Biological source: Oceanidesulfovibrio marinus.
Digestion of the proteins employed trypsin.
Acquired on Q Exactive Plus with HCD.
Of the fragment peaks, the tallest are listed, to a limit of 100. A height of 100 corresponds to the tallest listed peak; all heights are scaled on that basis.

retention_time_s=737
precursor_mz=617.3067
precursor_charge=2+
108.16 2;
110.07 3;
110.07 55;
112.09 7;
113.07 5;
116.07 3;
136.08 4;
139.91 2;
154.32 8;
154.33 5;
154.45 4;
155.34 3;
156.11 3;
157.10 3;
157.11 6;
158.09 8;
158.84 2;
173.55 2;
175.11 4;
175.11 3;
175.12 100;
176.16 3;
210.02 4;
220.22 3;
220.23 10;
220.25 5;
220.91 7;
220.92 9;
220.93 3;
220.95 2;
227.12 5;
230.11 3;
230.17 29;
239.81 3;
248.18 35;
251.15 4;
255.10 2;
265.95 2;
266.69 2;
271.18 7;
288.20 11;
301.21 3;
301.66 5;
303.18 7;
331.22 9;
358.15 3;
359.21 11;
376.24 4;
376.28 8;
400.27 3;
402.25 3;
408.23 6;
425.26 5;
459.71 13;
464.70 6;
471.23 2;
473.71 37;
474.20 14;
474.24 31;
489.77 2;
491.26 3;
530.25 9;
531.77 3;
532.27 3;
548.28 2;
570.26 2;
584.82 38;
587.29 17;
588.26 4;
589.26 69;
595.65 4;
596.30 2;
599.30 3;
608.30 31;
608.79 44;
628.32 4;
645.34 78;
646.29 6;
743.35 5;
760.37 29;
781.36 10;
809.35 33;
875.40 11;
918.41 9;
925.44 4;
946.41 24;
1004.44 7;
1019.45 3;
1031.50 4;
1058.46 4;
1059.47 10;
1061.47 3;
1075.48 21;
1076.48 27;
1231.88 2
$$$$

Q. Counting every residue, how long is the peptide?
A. It has 8 residues.

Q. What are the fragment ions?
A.
m/z 110.07: imm. H
m/z 112.09: imm. R-17
m/z 136.08: imm. Y
m/z 157.11: y1-18
m/z 158.09: y1-17
m/z 175.12: y1
m/z 230.17: cleaved tag
m/z 251.15: int(HL)
m/z 271.18: y2-17
m/z 288.20: y2
m/z 331.22: a1
m/z 358.15: int(GYH)
m/z 359.21: b1
m/z 408.23: y3-17
m/z 425.26: y3
m/z 464.70: b6-18^2
m/z 471.23: int(GYHL)
m/z 473.71: b6^2
m/z 474.24: b2
m/z 530.25: b7^2
m/z 589.26: b3
m/z 608.30: precursor-18^2
m/z 608.79: precursor-17^2
m/z 628.32: y5-17
m/z 645.34: y5
m/z 646.29: b4
m/z 743.35: y6-17
m/z 760.37: y6
m/z 781.36: a5
m/z 809.35: b5
m/z 875.40: y7
m/z 918.41: a6
m/z 946.41: b6

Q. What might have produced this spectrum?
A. (tmt)-EDDGYHLR - 99%

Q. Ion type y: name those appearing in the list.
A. y1, y2, y3, y5, y6 and y7.